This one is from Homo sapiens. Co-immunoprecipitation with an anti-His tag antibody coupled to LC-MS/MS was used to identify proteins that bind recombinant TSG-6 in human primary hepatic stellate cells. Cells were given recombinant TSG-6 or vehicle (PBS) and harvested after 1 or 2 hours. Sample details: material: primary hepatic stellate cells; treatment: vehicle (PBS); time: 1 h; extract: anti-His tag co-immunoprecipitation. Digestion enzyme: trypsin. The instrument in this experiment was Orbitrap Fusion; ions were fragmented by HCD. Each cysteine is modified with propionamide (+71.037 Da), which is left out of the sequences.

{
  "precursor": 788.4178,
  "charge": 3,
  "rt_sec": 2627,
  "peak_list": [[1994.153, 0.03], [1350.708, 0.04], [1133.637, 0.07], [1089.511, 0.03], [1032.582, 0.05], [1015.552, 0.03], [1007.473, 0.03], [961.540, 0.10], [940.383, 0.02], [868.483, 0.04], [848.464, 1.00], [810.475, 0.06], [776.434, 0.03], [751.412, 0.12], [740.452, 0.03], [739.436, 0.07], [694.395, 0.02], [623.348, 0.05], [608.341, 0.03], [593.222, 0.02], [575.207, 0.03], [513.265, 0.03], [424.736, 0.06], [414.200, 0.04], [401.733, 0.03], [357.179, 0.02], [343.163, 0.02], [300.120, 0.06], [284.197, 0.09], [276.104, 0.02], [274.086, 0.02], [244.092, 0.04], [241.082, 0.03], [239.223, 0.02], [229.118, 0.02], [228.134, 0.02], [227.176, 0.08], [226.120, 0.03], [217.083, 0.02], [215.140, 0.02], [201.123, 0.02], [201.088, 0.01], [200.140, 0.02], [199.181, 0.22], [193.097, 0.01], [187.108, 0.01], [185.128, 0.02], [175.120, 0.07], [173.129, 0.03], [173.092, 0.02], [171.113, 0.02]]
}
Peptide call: IIGLDQVAGM[+15.9949]SETALPGAFK[+72.0211]TR (confidence 75%)
Measured neutral mass: 2362.232 Da
Fragment annotation: {"171.113": "internal IG", "173.092": "internal TA", "175.120": "y(1)", "185.128": "internal AL", "199.181": "a(2)", "200.140": "internal QV-CO", "201.123": "internal LD-CO", "217.083": "internal SE", "226.120": "internal PGA", "227.176": "b(2)", "228.134": "internal QV", "229.118": "internal LD", "244.092": "internal DQ", "276.104": "internal AGM[+15.9949]", "284.197": "b(3)", "343.163": "internal DQV", "357.179": "internal LDQ", "414.200": "internal GLDQ", "424.736": "y(7)^2+", "623.348": "y(4)", "694.395": "y(5)", "739.436": "b(7)", "751.412": "y(6)", "810.475": "b(8)", "848.464": "y(7)", "961.540": "y(8)", "1015.552": "y(9)-NH3", "1032.582": "y(9)", "1133.637": "y(10)"}